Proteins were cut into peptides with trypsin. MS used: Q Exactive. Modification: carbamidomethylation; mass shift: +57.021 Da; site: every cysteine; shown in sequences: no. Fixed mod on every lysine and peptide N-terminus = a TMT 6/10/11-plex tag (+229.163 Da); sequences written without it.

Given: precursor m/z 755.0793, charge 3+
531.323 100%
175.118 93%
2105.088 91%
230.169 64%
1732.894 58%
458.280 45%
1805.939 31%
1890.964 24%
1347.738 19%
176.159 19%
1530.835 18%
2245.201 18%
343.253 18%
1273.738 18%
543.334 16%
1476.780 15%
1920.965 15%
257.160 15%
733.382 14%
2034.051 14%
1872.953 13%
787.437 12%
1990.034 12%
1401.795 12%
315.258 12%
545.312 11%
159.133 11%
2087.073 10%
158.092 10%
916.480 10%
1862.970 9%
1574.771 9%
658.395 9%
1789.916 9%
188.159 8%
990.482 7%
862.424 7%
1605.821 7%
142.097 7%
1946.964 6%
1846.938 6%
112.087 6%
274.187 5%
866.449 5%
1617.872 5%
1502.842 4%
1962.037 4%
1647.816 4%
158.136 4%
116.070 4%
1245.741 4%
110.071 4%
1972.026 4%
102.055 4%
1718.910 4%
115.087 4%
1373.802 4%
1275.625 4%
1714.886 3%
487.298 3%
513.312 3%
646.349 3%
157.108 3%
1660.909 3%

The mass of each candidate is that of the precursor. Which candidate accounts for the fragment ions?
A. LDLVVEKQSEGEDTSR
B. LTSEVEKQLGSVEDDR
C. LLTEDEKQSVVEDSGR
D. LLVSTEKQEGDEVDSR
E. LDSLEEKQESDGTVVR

E

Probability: 0.99
Matched peaks: 102.055 is E immonium, 112.087 is R-NH3 immonium, 157.108 is y1-H2O, 158.092 is y1-NH3, 175.118 is y1, 230.169 is tag ion, 257.160 is y2-NH3, 274.187 is y2, 315.258 is a1, 343.253 is b1, 458.280 is b2, 513.312 is y5-H2O, 531.323 is y5, 545.312 is b3, 646.349 is y6, 658.395 is b4, 733.382 is y7, 787.437 is b5, 862.424 is y8, 916.480 is b6, 990.482 is y9, 1245.741 is a7, 1273.738 is b7, 1347.738 is y10, 1373.802 is a8, 1401.795 is b8, 1476.780 is y11, 1502.842 is a9, 1530.835 is b9, 1605.821 is y12, 1617.872 is b10, 1714.886 is b11-H2O, 1718.910 is y13, 1732.894 is b11, 1789.916 is b12, 1805.939 is y14, 1862.970 is a13, 1872.953 is b13-H2O, 1890.964 is b13, 1920.965 is y15, 1962.037 is a14, 1972.026 is b14-H2O, 1990.034 is b14